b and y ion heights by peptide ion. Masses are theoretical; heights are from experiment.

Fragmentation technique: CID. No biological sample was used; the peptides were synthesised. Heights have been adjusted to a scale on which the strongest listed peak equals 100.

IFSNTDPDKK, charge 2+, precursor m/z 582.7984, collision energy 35
<pre>
261.160 21.0 b2
275.208 41.0 y2
348.192 6.0 b3
409.206 1.0 y7++
452.722 42.0 y8++
462.235 3.0 b4
487.287 86.0 y4
526.256 44.0 y9++
563.282 5.0 b5
602.314 9.0 y5
678.309 54.0 b6
703.362 12.0 y6
817.405 15.0 y7
890.389 48.0 b8
904.437 100.0 y8
1018.484 7.0 b9
1051.505 6.0 y9
</pre>

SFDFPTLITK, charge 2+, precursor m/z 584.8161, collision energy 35
<pre>
235.108 24.0 b2
248.160 8.0 y2
336.718 3.0 y6++
350.135 38.0 b3
361.245 6.0 y3
410.252 3.0 y7++
467.766 1.0 y8++
474.329 4.0 y4
497.203 35.0 b4
541.300 7.0 y9++
575.376 53.0 y5
594.256 1.0 b5
672.429 85.0 y6
695.304 2.0 b6
808.388 3.0 b7
819.497 31.0 y7
921.472 11.0 b8
934.524 100.0 y8
1022.519 4.0 b9
</pre>

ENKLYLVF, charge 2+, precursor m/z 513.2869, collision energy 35
<pre>
166.086 100.0 y1
265.155 44.4 y2
372.188 9.3 b3
378.239 13.0 y3
381.213 5.6 b6++
430.747 94.4 b7++
485.272 13.0 b4
541.302 13.0 y4
648.335 11.1 b5
654.386 3.7 y5
761.419 29.6 b6
782.481 5.6 y6
860.488 96.3 b7
</pre>

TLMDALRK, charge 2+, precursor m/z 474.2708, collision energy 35
<pre>
147.113 2.0 y1
215.139 26.0 b2
244.171 2.0 y4++
301.685 2.0 y5++
303.214 4.0 y2
346.180 2.0 b3
367.205 45.0 y6++
401.218 4.0 b7++
416.298 11.0 y3
423.747 19.0 y7++
461.206 10.0 b4
487.335 27.0 y4
532.244 2.0 b5
602.362 44.0 y5
645.328 1.0 b6
733.403 100.0 y6
801.429 10.0 b7
</pre>